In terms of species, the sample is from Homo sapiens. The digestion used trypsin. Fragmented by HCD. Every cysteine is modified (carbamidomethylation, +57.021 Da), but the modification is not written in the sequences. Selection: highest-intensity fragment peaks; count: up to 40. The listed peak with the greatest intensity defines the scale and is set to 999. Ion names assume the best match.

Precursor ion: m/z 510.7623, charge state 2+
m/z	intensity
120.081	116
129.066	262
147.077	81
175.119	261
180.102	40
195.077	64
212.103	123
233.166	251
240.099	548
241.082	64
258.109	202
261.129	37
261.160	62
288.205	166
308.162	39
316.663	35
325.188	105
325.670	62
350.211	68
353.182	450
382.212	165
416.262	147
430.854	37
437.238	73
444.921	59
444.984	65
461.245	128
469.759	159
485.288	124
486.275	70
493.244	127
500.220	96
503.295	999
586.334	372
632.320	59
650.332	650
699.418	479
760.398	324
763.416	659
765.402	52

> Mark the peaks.
175.119: y1+; 240.099: b2-H2O+; 241.082: b2-NH3+; 258.109: b2+; 261.129: internal-LM[Oxidation]; 288.205: y2+; 316.663: y5-H2O++; 325.670: y5++; 350.211: y6-CH4SO++; 353.182: b3-H2O+; 382.212: y6++; 416.262: y3+; 437.238: y7-H2O++; 485.288: y4-H2O+; 500.220: b4-H2O+; 503.295: y4+; 586.334: y5-CH4SO+; 632.320: y5-H2O+; 650.332: y5+; 699.418: y6-CH4SO+; 763.416: y6+

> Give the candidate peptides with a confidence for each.
EQLM[Oxidation]SQIR 99%

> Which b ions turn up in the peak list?
b2.

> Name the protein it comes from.
Torsin-3A (TOR3A, Q9H497), residues 214 to 221.

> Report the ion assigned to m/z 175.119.
m/z 175.119 is identified as y1+, representing the last residue (R), charge 1+.